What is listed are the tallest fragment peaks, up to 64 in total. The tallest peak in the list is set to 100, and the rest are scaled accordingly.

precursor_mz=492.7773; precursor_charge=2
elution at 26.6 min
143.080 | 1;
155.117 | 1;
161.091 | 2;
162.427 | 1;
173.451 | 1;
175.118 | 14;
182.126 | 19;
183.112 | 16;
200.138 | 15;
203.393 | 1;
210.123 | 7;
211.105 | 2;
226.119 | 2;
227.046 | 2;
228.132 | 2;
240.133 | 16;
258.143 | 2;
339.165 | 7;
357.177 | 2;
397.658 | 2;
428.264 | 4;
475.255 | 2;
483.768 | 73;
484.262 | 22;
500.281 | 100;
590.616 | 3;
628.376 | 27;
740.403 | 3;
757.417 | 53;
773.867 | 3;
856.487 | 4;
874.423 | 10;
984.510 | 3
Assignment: QVEKPVER
Certainty: 99%
Other candidates: nothing close
Modified residues: none
Calculated monoisotopic mass: 983.5400 Da
Mass error: +0.1 ppm
Matched intensity: 82%
Cleavages seen: 5 of 7
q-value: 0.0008
Observed mass: 983.540 Da
Assignments: 175.118 (y1) | 500.281 (y4) | 628.376 (y5) | 757.417 (y6) | 856.487 (y7) | 228.132 (b2) | 357.177 (b3) | 210.123 (b2-18) | 211.105 (b2-17) | 339.165 (b3-18) | 200.138 (a2) | 483.768 (parent-18^2) | 484.262 (parent-17^2) | 240.133 (int. EK-18) | 258.143 (int. EK)

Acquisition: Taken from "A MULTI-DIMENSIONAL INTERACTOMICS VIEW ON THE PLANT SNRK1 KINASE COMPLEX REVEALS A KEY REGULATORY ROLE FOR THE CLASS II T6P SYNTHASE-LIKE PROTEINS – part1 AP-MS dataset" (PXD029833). The sample analysed here came from Arabidopsis thaliana. Digestion of the proteins employed trypsin.